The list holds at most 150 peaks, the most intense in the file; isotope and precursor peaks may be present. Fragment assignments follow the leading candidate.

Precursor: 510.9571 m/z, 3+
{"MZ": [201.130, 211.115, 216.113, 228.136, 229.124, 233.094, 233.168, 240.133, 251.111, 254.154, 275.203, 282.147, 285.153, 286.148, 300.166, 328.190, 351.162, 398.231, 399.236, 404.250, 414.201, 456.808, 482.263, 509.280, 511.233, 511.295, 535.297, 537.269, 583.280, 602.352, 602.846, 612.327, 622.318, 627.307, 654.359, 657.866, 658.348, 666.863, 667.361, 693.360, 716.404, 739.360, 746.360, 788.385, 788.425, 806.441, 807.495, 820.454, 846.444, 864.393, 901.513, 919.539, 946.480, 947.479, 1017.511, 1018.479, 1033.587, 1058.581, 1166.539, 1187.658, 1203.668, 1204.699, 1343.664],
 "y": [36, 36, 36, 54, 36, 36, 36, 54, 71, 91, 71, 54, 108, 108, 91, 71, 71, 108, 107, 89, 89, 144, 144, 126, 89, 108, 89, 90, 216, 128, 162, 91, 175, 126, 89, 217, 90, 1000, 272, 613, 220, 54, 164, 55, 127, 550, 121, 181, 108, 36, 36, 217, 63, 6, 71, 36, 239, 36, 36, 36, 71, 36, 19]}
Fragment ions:
  275.203 y2 +KK
  404.250 y3 +E
  535.297 y4 +M
  622.318 y5 +S
  693.360 y6 +A
  806.441 y7 +I
  919.539 y8 +I
  1033.587 y9 +N
  1203.668 y11 +GL
  602.352 y11^2
  666.863 y12^2 +E
  716.404 y13^2 +V
  328.190 b3 +VVE
  612.327 b6 +GLN
  788.425 y7-H2O
  901.513 y8-H2O
  657.866 y12-H2O^2
  658.348 y12-NH3^2
  228.136 internal LN
  414.201 internal EGLN
  667.361 y12^2 M+1
Peptide call: VVEGLNIIASMEKK (very strong)
Calculated monoisotopic mass: 1529.8487 Da
Error: +0.5 ppm
Share of listed intensity explained: 57%
Bonds covered: 11 of 13

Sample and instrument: Source organism: Oncorhynchus mykiss. Digest: trypsin. Acquisition instrument: TripleTOF 5600.